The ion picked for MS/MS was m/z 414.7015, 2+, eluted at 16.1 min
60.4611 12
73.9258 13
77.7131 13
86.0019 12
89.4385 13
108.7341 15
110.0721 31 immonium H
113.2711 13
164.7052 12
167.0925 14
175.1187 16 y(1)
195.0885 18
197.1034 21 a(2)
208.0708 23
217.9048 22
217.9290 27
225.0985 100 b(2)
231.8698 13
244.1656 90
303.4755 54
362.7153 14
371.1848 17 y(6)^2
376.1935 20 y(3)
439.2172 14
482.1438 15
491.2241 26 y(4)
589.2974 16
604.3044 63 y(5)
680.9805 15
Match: SHLDNSR, probability 99%
Modified residues: none
Theoretical neutral mass: 827.3886 Da
Share of listed intensity explained: 40%
Precursor neutral mass: 827.388 Da
Order not fixed by the main ion series: N5-S6

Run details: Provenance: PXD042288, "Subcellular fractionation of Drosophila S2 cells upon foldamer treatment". This one is from Drosophila melanogaster. Sample conditions: material: cultured cells; medium: Schneider's Drosophila medium; time: 48 h. The peptides result from digestion with trypsin. Run on Q Exactive HF, fragmented with HCD.